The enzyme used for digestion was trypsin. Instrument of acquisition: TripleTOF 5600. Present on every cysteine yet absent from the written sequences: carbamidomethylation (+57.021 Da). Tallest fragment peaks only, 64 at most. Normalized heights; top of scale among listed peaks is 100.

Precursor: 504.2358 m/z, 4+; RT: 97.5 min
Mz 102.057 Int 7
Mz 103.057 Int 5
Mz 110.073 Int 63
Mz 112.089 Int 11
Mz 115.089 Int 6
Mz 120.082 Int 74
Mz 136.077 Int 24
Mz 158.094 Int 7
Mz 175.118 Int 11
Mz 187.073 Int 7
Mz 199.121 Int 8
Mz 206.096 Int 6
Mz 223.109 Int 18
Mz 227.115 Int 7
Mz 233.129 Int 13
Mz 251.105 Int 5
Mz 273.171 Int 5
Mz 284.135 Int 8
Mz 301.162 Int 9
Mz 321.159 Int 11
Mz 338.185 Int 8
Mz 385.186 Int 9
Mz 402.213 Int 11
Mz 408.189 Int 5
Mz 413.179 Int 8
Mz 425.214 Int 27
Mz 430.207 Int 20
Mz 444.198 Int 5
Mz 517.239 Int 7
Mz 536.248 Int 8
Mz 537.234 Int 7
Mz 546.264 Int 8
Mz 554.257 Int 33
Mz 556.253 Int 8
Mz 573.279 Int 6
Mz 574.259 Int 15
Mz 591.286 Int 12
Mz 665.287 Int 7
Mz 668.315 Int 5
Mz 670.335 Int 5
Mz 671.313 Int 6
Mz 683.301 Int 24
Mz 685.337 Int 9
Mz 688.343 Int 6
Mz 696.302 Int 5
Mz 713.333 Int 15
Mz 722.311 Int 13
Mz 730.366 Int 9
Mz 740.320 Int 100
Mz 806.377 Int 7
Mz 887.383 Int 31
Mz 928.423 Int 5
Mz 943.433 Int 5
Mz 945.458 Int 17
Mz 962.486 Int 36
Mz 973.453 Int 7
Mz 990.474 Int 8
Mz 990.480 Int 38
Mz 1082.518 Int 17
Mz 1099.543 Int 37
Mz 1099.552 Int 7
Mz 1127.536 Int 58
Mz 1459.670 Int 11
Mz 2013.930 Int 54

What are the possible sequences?
1. RSGESGRPYHFGEESYR (prob. 0.99)

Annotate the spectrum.
imm(H) = 110.073, imm(F) = 120.082, imm(Y) = 136.077, y_1-NH3 = 158.094, y_1 = 175.118, int. GE = 187.073, int. SY-CO = 223.109, b_2-NH3 = 227.115, int. SY = 251.105, a_3 = 273.171, b_3-NH3 = 284.135, b_3 = 301.162, y_2-NH3 = 321.159, y_2 = 338.185, a_4 = 402.213, y_3-NH3 = 408.189, b_4-NH3 = 413.179, y_3 = 425.214, b_4 = 430.207, y_7²⁺ = 444.198, b_5 = 517.239, y_4-H2O = 536.248, y_4-NH3 = 537.234, a_6 = 546.264, y_4 = 554.257, b_6-H2O = 556.253, b_6 = 574.259, y_5-H2O = 665.287, y_5 = 683.301, b_7-NH3 = 713.333, y_6-H2O = 722.311, b_7 = 730.366, y_6 = 740.320, y_7 = 887.383, a_9 = 962.486, b_9-NH3 = 973.453, b_9 = 990.474, a_10 = 1099.543, b_10 = 1127.536, p = 2013.930

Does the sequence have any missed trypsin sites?
1, namely after R1.

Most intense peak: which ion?
It is y_6 at m/z 740.320: the last 6 residues (GEESYR), charge 1+.

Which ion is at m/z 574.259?
m/z 574.259 is assigned as b_6, that is, the first 6 residues (RSGESG), charge 1+.